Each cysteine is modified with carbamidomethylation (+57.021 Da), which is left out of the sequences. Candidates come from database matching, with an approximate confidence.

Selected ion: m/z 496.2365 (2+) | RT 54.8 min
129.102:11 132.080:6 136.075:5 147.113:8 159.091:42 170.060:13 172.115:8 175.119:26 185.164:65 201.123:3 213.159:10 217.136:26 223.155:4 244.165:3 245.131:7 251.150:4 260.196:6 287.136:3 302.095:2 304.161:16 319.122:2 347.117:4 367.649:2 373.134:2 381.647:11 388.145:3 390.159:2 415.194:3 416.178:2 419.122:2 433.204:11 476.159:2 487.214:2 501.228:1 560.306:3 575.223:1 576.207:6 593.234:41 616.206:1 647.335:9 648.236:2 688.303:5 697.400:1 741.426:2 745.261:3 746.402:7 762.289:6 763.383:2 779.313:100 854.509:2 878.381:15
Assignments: {"immonium W": 159.09, "y1": 175.12, "a2": 185.16, "b2": 213.16, "y2-17": 287.14, "y2": 304.16, "internal WC-28": 319.12, "internal WC": 347.12, "y5-17(2+)": 381.65, "y5(2+)": 390.16, "y3-18": 415.19, "y3-17": 416.18, "internal CEE": 419.12, "y3": 433.20, "internal WCE": 476.16, "y4-18": 575.22, "y4-17": 576.21, "y4": 593.23, "y5-17": 762.29, "y5": 779.31, "y6": 878.38}
Best match: LVWCEER
Confidence in the match: 99%
Not ruled out: none in contention
PTMs: only the fixed ones | Monoisotopic mass: 990.4593 Da | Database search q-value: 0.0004 | Neutral mass: 990.458 Da | Order not shown by the fragments: none

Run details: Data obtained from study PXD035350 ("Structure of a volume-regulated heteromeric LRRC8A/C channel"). Species listed for the study: Homo sapiens and Mus musculus. The sample was digested using trypsin. The mass spectrometer was Orbitrap Exploris 480.